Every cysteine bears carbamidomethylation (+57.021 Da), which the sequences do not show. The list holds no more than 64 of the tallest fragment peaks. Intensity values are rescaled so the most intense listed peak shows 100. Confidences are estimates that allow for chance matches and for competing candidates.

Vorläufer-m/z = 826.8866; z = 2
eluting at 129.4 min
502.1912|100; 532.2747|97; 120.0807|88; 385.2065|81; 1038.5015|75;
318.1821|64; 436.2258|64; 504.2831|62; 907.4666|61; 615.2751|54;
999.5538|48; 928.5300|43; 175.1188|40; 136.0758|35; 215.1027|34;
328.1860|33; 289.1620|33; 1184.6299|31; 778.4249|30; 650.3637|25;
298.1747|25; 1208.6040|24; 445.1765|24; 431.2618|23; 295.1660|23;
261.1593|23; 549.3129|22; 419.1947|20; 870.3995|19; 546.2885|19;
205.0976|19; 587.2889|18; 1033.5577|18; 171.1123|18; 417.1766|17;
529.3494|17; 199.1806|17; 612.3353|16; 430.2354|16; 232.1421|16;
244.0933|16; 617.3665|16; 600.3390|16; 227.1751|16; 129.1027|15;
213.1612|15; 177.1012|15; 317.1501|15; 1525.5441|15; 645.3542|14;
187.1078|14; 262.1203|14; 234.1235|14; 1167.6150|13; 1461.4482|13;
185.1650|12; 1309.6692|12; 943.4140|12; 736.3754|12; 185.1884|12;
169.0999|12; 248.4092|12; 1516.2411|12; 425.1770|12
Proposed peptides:
1. (pyro)-QEGFGLMEQTIFGGR	0.99
PTMs: cyclisation to pyroglutamate on the N-terminus
Calculated mass: 1651.7664 Da
Explained intensity: 41%
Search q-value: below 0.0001
Precursor neutral mass: 1651.759 Da
Order not shown by the fragments: Q1-F4
Labelled peaks:
m/z 120.0807: immonium F
m/z 175.1188: y1
m/z 232.1421: y2
m/z 262.1203: GFG internal
m/z 289.1620: y3
m/z 318.1821: FGL internal
m/z 417.1766: a4
m/z 436.2258: y4
m/z 445.1765: b4
m/z 502.1912: b5
m/z 549.3129: y5
m/z 615.2751: b6
m/z 650.3637: y6
m/z 778.4249: y7
m/z 907.4666: y8
m/z 1038.5015: y9
m/z 1208.6040: y11

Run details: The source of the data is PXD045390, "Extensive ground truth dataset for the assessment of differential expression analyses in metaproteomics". The protease used was trypsin. Peptides were fragmented with HCD and the spectra were recorded on Orbitrap Exploris 480.